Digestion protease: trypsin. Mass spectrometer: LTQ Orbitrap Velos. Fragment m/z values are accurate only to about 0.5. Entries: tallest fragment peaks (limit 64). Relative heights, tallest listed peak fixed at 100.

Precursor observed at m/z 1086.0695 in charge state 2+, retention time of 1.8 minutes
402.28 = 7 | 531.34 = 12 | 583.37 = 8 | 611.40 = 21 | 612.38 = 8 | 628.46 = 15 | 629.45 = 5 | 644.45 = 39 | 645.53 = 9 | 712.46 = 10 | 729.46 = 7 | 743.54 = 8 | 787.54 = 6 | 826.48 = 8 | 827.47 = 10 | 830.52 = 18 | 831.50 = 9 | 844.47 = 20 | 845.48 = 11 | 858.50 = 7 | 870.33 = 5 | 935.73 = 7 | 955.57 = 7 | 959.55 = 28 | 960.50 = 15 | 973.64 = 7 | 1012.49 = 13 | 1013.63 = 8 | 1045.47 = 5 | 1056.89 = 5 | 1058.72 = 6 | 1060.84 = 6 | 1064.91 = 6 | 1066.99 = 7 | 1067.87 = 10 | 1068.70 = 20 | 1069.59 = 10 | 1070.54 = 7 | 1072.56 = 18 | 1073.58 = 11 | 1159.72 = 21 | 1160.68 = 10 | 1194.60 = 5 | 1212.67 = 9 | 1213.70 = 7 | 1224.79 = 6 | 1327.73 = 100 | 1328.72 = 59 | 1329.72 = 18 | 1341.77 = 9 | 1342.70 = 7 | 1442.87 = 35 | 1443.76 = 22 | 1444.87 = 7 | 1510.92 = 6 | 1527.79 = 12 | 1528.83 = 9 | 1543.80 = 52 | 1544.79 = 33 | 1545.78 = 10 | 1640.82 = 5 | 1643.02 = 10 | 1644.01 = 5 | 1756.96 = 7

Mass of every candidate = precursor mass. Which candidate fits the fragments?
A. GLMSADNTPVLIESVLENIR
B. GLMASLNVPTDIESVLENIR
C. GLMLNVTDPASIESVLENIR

GLMLNVTDPASIESVLENIR, labeled C.

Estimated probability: 99%
Peak identities:
1327.73,y12
1328.72,y12 13C
1543.80,y14
644.45,y5
1442.87,y13
1544.79,y14 13C
959.55,y8
1443.76,y13 13C
1159.72,y10
611.40,b6-NH3
844.47,b8
830.52,y7
1072.56,y9
628.46,b6
960.50,y8 13C
1012.49,b10
1527.79,b15
531.34,y4
1073.58,y9 13C
845.48,b8 13C
712.46,b7-NH3
827.47,b8-NH3
1160.68,y10 13C
1643.02,y15
831.50,y7 13C
1212.67,b12
1528.83,b15 13C
645.53,y5 13C
1341.77,b13
743.54,y6
826.48,b8-H2O
612.38,b6-NH3 13C
1013.63,b10 13C
935.73,y17 2+
1756.96,y16
729.46,b7
1342.70,b13 13C
402.28,y3
1510.92,b15-NH3
1640.82,b16
1644.01,y15 13C
629.45,b6 13C
1194.60,b12-H2O